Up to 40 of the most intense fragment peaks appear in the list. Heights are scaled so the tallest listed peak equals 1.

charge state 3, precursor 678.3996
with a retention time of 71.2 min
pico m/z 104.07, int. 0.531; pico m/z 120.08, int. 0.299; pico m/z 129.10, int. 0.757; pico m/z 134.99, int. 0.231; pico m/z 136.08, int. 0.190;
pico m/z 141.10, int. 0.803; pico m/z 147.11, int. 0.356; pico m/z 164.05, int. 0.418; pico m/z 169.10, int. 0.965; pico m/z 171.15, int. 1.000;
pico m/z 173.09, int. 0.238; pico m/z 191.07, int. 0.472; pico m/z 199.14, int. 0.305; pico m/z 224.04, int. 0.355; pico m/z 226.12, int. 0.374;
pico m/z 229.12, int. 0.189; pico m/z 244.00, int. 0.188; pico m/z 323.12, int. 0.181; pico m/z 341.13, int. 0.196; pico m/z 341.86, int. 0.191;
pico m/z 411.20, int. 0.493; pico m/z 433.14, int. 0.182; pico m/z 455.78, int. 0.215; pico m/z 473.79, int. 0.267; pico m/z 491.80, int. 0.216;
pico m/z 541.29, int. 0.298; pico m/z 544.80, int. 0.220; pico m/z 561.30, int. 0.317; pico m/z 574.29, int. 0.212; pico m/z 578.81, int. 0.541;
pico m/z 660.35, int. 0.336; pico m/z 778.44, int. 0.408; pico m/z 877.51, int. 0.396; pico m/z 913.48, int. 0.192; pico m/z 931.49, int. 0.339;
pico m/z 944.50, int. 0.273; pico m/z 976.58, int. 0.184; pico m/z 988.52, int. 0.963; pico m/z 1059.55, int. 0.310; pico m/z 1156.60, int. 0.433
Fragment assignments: y1 +K = 147.11, y6 = 561.30, y11 = 944.50, b9 = 778.44, b10 +V = 877.51, b11 +V = 976.58, y1-H2O = 129.10
Possible peptides:
#1 VPGVAPASVVVLGAGVVGTNAAK | 85%
Modified residues: none
Theoretical neutral mass: 2032.1681 Da
Error: +4.4 ppm
Explained intensity: 18%
Bonds covered: 6 of 22
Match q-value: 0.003
Species: Desulfovibrio ferrophilus

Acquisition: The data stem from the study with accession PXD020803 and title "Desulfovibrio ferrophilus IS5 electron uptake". Derived from Desulfovibrio ferrophilus. Conditions of this sample: strain: IS5; material: whole cells. Cleavage enzyme: trypsin. The mass spectrometer was Q Exactive HF.